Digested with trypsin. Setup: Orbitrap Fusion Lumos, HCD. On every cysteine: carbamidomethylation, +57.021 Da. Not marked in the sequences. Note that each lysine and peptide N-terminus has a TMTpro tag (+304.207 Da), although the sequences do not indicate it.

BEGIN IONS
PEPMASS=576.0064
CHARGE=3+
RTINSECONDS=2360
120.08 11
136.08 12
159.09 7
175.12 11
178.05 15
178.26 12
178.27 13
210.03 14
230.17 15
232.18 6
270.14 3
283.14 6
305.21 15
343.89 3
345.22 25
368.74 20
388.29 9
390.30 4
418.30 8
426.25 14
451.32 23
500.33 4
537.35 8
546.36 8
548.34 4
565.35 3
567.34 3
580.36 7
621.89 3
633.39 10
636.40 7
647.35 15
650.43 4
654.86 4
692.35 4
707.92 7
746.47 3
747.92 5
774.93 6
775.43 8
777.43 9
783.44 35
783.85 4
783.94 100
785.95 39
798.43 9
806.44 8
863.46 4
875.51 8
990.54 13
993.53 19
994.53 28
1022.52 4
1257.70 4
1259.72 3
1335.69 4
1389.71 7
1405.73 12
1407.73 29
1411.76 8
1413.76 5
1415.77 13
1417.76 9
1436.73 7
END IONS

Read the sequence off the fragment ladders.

Taking the precursor at m/z 576.0064 with its charge of 3+, we get a neutral mass of 1724.997 Da.

b ladder (N-terminus first), start = proton (1.007):
b1 418.30: +417.29 = L/I with the terminal +304.21
b2 546.36: +128.06 = Q
b3 633.39: +87.03 = S
b4 746.47: +113.08 = L/I
b5 875.51: +129.04 = E
b6 990.54: +115.03 = D
Beyond the last b ion, up to the whole peptide (MH+, less water): 717.45 = a stretch of undetermined residues

Combined: LQSLED[gap 717.45]. These steps give only the mass of each gap. L stands for leucine or isoleucine, which have the same mass.

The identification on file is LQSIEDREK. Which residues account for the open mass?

717.45 = REK(tmtpro) (calculated 717.446)
The whole peptide comes to 1724.992 Da, against 1724.997 measured.

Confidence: 99%
Ions assigned:
- intact tag, 305.21
- y3²⁺, 368.74
- a1, 390.30
- b1, 418.30
- y4²⁺, 426.25
- y1, 451.32
- b2, 546.36
- y2, 580.36
- b3, 633.39
- y8²⁺, 654.86
- b4, 746.47
- b5, 875.51
- b6, 990.54